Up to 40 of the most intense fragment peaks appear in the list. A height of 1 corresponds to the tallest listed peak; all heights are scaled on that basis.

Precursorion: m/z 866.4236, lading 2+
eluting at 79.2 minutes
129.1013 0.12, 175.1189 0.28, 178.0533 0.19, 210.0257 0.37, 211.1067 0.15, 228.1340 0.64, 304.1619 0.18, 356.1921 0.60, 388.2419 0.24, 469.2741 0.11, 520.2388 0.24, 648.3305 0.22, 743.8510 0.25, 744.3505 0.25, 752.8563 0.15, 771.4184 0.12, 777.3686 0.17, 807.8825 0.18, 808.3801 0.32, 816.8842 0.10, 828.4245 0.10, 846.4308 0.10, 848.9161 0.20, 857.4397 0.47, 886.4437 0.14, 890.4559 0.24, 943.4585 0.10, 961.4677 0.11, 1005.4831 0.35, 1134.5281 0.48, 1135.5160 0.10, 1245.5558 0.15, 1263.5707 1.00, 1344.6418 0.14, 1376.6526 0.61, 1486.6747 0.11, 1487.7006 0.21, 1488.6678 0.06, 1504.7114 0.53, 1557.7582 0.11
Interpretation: VQQIEEDLEKSEER
Certainty: confident, 99%
PTMs: none
Theoretical neutral mass: 1730.8323 Da
Precursor error: +0.2 ppm
Explained intensity: 71%
Cleavages seen: 12 of 13
Species: Drosophila melanogaster
Order taken from the database: S11-E12
Annotated peaks: y1 (175.1189), y2 (304.1619), y4 (520.2388), y5 (648.3305), y6 (777.3686), y7 (890.4559), y8 (1005.4831), y9 (1134.5281), y10 (1263.5707), y11 (1376.6526), y12 (1504.7114), y12²⁺ (752.8563), y13²⁺ (816.8842), b2 (228.1340), b3 (356.1921), b4 (469.2741), y10-H2O (1245.5558), y12-H2O²⁺ (743.8510), y12-NH3²⁺ (744.3505), y13-H2O²⁺ (807.8825), y13-NH3²⁺ (808.3801), b2-NH3 (211.1067)

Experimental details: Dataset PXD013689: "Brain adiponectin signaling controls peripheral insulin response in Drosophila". The sample analysed here came from Drosophila melanogaster. Sample details: material: whole larvae lysate; extract: anti-Myc immunoprecipitation. Proteins were subjected to digestion with trypsin. MS used: Q Exactive.